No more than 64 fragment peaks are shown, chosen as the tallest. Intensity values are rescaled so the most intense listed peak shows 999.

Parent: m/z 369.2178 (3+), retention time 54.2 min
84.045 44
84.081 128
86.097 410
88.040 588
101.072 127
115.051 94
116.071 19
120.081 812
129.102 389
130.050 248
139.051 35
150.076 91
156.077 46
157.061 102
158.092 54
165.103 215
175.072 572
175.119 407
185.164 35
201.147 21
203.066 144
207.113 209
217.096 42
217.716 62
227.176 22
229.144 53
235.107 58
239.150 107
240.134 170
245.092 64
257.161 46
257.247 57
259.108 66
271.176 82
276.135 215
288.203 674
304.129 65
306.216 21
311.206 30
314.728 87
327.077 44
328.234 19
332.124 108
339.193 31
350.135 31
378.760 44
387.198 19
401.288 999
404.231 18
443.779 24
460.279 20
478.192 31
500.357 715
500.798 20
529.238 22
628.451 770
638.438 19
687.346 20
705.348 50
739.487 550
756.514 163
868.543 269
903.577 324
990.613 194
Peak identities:
* 84.045 = Q-NH3 immonium
* 84.081 = K-NH3 immonium
* 86.097 = L/I immonium
* 88.040 = a1
* 101.072 = Q immonium
* 120.081 = F immonium
* 158.092 = y1-NH3
* 175.072 = a2
* 175.119 = y1
* 201.147 = y3^2
* 203.066 = b2
* 207.113 = SF-CO internal
* 217.096 = SF-H2O internal
* 227.176 = IL internal
* 235.107 = SF internal
* 257.161 = QK internal
* 271.176 = y2-NH3
* 276.135 = FQ internal
* 288.203 = y2
* 306.216 = y5-NH3^2
* 314.728 = y5^2
* 332.124 = b3-H2O
* 350.135 = b3
* 378.760 = y6^2
* 401.288 = y3
* 404.231 = FQK internal
* 443.779 = y7-NH3^2
* 478.192 = b4
* 500.357 = y4
* 628.451 = y5
* 687.346 = b6-H2O
* 739.487 = y6-NH3
* 756.514 = y6
* 903.577 = y7
* 990.613 = y8
Putative peptide: DSFQKVILR, probability 0.60; else DSFQKVLLR, probability 0.40
Mass alone cannot separate the I and L versions.
Observed mass: 1104.632 Da

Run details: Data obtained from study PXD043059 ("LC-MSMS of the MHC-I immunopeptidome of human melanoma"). The analysed material came from Homo sapiens. Sample conditions: extract: MHC class I immunoprecipitated peptides. The workflow contained no protease digestion step. Spectra were acquired on orbitrap.